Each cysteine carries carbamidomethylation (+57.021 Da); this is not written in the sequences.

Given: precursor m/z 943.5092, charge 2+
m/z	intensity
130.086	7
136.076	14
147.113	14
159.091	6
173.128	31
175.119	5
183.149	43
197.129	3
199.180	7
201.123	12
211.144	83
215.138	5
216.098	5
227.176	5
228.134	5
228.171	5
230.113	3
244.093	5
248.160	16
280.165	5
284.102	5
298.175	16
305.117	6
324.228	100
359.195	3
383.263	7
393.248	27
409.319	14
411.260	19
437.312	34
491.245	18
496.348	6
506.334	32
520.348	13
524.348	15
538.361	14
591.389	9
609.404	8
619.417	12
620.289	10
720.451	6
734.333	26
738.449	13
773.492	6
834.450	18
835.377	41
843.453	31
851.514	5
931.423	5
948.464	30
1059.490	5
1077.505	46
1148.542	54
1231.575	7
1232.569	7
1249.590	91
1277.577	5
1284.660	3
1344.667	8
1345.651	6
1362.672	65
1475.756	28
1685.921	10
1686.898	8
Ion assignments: 130.086 y1-NH3+; 147.113 y1+; 173.128 a2+; 183.149 int(IP-CO); 197.129 int(LT-H2O); 199.180 int(LL-CO); 201.123 b2+; 211.144 int(IP); 215.138 int(LT); 216.098 int(TN); 227.176 int(LL); 244.093 int(NE); 248.160 y2+; 280.165 b3-H2O+; 298.175 b3+; 324.228 int(IPL); 359.195 y3-H2O+; 383.263 a4+; 393.248 b4-H2O+; 411.260 b4+; 437.312 int(IPLL); 491.245 y4+; 496.348 a5+; 506.334 b5-H2O+; 524.348 b5+; 538.361 int(PLLLT); 619.417 b6-H2O+; 620.289 y5+; 734.333 y6+; 834.450 y15-H2O++; 835.377 y7+; 843.453 y15++; 948.464 y8+; 1059.490 y9-H2O+; 1077.505 y9+; 1148.542 y10+; 1231.575 y11-H2O+; 1232.569 y11-NH3+; 1249.590 y11+; 1344.667 y12-H2O+; 1345.651 y12-NH3+; 1362.672 y12+; 1475.756 y13+
Candidate sequences: {"SIPLLLTAELTNENETK": 0.99}
PTMs: none; Molecular formula: C82H140N20O30; Calculated mass: 1885.0044 Da; Intensity explained: 87%; From protein: Ketoreductase domain-containing protein (PSYICH_LOCUS14871, A0A9P0GHW1); Protein's organism: Psylliodes chrysocephalus; Neutral mass: 1885.004 Da; Order not fixed by the main ion series: S1-I2, N14-E15

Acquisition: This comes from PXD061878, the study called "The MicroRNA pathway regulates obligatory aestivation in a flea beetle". The origin of the sample is Psylliodes chrysocephalus. Conditions of this sample: material: whole body, adult females (pool of 4). Enzyme used for proteolysis: trypsin. Peptides were fragmented with HCD and the spectra were recorded on Q Exactive.